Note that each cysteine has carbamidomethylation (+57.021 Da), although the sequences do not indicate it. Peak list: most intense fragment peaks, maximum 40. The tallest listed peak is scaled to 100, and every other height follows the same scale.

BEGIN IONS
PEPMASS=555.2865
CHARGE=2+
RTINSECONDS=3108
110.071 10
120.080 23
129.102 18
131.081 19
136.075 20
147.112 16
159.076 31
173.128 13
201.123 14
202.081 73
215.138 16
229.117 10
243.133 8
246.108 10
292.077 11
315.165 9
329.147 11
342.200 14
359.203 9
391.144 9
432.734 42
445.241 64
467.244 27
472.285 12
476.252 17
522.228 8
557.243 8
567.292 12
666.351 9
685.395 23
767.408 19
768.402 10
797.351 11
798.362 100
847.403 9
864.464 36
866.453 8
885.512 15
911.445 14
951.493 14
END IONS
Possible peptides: {"SASPTVCFLK": "secure, 99%"}
Calculated monoisotopic mass: 1108.5587 Da
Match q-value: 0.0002
Protein match: Vitamin D-binding protein (GC, P02774)
Protein positions: 192-201
Taxon: Homo sapiens
Fragment ions:
mz,ion
120.080,imm(F)
129.102,y1-H2O
131.081,a2
147.112,y1
159.076,b2
246.108,b3
432.734,y7(2+)
467.244,y8-H2O(2+)
476.252,y8(2+)
567.292,y4
767.408,y6
864.464,y7
951.493,y8

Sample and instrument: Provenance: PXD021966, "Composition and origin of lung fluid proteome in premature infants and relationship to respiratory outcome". Sample: Homo sapiens. Sample conditions: material: tracheal aspirate; clinical group: intubated premature infant with lung injury. Protein cleavage by trypsin. Instrument: Q Exactive, HCD.